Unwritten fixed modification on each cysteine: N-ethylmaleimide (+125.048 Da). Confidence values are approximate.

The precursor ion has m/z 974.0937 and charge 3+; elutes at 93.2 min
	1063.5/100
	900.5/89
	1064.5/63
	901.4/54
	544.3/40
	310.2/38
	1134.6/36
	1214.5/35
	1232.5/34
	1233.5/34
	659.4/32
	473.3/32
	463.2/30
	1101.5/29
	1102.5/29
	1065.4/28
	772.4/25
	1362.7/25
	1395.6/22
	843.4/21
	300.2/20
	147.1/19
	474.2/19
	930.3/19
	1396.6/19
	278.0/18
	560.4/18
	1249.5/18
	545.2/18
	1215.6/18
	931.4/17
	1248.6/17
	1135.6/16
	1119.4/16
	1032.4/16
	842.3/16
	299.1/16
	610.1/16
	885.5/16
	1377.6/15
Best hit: TPYTM(ox)SYGDSLYYNNAYGALDAYYK (0.99)
Modified residues: oxidation on M5
Elemental formula: C134H182N28O44S
Calculated monoisotopic mass: 2919.2585 Da
Error: +0.2 ppm
Backbone bonds with an ion: 18 of 24
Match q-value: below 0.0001
Source protein: RNA-binding protein 4 (RBM4, Q9BWF3)
Residues: 199-223
Species: Homo sapiens
Precursor neutral mass: 2919.259 Da
Fragment annotation: y9 (1063.5), y8 (900.5), y9 isotope (1064.5), y4 (544.3), y2 (310.2), y10 (1134.6), b11-H2O (1214.5), b11 (1232.5), b11 isotope (1233.5), y5 (659.4), y3 (473.3), b4 (463.2), b10-H2O (1101.5), y6 (772.4), y12 (1362.7), b12 (1395.6), y7 (843.4), y1 (147.1), b12 isotope (1396.6), b10++ (560.4), y4 isotope (545.2), b11-H2O isotope (1215.6), y11 (1248.6), y10 isotope (1135.6), b10 (1119.4), b9 (1032.4), b7-H2O (842.3), b5 (610.1), b12-H2O (1377.6)

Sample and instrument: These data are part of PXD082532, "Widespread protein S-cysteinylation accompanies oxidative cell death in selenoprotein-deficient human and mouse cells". The study covers Homo sapiens and Mus musculus. Conditions of this sample: extract: in-gel tryptic digest. The peptides come from proteins digested with trypsin. Instrument used: Orbitrap Fusion Lumos. Fragmentation used: HCD. Fragment tolerance: 0.5 m/z.